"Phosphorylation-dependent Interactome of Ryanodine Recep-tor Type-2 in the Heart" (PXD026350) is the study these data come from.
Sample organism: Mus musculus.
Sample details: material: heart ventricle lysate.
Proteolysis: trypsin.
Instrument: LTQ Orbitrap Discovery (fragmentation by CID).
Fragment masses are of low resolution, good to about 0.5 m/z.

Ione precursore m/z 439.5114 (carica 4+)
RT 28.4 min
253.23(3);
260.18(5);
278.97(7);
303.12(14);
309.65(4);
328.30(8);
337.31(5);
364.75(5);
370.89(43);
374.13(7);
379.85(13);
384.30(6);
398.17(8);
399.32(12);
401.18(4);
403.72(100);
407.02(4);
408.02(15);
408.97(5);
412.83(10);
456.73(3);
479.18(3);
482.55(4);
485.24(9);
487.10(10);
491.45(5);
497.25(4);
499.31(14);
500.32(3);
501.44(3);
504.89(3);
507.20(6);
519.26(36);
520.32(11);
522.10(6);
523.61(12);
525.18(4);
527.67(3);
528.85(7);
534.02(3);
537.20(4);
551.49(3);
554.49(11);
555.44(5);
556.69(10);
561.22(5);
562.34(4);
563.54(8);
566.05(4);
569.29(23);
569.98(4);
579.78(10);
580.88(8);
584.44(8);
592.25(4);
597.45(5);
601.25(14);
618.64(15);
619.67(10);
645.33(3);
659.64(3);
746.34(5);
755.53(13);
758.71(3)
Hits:
#1 [Carbamidomethyl]-IRVKPDKSGVVTDGVK (0.35)
#2 IRVK[Carbamidomethyl]PDKSGVVTDGVK (0.15)
#3 IRVKPDK[Carbamidomethyl]SGVVTDGVK (0.05)
Precursor neutral mass: 1754.016 Da
Assignments under the best match:
253.23(3) ?;
260.18(5) ?;
278.97(7) ?;
303.12(14) y3;
309.65(4) ?;
328.30(8) ?;
337.31(5) ?;
364.75(5) ?;
370.89(43) ?;
374.13(7) ?;
379.85(13) ?;
384.30(6) ?;
398.17(8) ?;
399.32(12) ?;
401.18(4) ?;
403.72(100) ?;
407.02(4) ?;
408.02(15) ?;
408.97(5) ?;
412.83(10) ?;
456.73(3) ?;
479.18(3) ?;
482.55(4) ?;
485.24(9) b13 3+;
487.10(10) ?;
491.45(5) ?;
497.25(4) ?;
499.31(14) ?;
500.32(3) ?;
501.44(3) ?;
504.89(3) ?;
507.20(6) ?;
519.26(36) y5;
520.32(11) y5 isotope;
522.10(6) ?;
523.61(12) ?;
525.18(4) ?;
527.67(3) ?;
528.85(7) ?;
534.02(3) ?;
537.20(4) ?;
551.49(3) ?;
554.49(11) b4;
555.44(5) b4 isotope;
556.69(10) ?;
561.22(5) ?;
562.34(4) ?;
563.54(8) ?;
566.05(4) ?;
569.29(23) b10 2+;
569.98(4) ?;
579.78(10) ?;
580.88(8) ?;
584.44(8) ?;
592.25(4) ?;
597.45(5) ?;
601.25(14) y12 2+ or y6-NH3;
618.64(15) ?;
619.67(10) ?;
645.33(3) ?;
659.64(3) ?;
746.34(5) ?;
755.53(13) b14 2+;
758.71(3) ?